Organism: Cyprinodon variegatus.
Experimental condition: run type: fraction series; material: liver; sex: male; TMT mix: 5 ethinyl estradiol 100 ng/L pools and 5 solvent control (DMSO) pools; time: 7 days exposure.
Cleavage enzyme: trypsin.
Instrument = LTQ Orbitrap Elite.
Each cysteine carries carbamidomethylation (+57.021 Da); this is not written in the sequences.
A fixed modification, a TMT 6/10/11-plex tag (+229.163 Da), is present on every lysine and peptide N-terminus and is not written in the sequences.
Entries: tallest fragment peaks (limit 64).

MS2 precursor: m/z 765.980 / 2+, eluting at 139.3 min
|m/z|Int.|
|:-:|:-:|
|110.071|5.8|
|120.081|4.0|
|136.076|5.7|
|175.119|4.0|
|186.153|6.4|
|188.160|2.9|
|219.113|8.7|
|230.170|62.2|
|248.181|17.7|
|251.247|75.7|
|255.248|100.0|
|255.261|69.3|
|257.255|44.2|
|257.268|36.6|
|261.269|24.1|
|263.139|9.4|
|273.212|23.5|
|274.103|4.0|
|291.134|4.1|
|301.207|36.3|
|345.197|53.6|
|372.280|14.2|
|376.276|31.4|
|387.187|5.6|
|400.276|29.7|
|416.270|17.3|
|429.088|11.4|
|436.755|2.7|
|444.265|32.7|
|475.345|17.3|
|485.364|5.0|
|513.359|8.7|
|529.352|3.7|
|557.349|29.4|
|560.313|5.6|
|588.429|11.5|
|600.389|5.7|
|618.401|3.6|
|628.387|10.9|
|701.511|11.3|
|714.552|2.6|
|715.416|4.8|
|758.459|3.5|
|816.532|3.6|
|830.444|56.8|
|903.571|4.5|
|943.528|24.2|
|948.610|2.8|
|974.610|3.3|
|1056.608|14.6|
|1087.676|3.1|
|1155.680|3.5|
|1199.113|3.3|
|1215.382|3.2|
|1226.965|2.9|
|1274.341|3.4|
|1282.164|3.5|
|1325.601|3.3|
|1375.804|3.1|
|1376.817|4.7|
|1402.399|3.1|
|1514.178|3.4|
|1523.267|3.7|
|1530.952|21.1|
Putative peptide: DVLASDLLVK (confidence 99%)
Elemental formula: C64[13C]8H125N13[15N]2O20
Matched intensity: 42%
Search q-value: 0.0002
Source protein: NAD(P) transhydrogenase, mitochondrial (A0A3Q2D1J0)
Protein positions: 119-128
Taxon: Cyprinodon variegatus
Neutral mass: 1529.945 Da
Order not fixed by the main ion series: none
Marked peaks: 230.170 whole tag, 274.103 internal ASD, 345.197 b1, 376.276 y1, 387.187 internal LASD, 416.270 a2, 444.265 b2, 475.345 y2, 529.352 a3, 557.349 b3, 588.429 y3, 600.389 a4, 628.387 b4, 701.511 y4, 715.416 b5, 816.532 y5, 830.444 b6, 903.571 y6, 943.528 b7, 974.610 y7, 1056.608 b8, 1155.680 b9, 1530.952 precursor